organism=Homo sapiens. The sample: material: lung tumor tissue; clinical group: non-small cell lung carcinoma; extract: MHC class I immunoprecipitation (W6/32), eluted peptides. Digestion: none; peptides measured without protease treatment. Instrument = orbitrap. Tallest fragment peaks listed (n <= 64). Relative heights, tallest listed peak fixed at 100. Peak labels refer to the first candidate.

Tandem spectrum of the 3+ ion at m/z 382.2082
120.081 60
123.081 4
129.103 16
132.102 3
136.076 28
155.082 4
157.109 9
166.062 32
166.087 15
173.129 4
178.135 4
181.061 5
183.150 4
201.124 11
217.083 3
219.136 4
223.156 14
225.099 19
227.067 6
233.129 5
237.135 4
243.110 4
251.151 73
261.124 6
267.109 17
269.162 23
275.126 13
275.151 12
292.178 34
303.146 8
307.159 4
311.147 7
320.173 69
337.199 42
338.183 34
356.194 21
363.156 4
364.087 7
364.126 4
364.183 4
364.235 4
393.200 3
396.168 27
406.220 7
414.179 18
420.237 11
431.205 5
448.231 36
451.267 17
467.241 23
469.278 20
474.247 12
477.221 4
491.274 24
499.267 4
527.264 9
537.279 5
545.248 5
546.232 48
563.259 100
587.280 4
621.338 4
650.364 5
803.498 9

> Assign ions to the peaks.
y1 +I	132.102
y2 +S	219.136
y3 +H	356.194
y4 +I	469.278
b2 +RY	320.173
b3 +Q	448.231
b4 +D	563.259
y2-H2O	201.124
y3-H2O	338.183
y4-H2O	451.267
b2-NH3	303.146
b3-NH3	431.205
b4-H2O	545.248
b4-NH3	546.232
a2	292.178
a3	420.237
int(IH-CO)	223.156
int(HS)	225.099
int(IH)	251.151
int(IIH)	364.235
imm. Y	136.076

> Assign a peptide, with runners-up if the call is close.
* RYQDIIHSI, probability 99%

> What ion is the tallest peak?
The ion observed at m/z 563.259 is b4. It represents the first 4 residues (RYQD), charge 1+.

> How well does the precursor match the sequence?
Since the calculated m/z is 382.2085, the error works out to -0.8 ppm.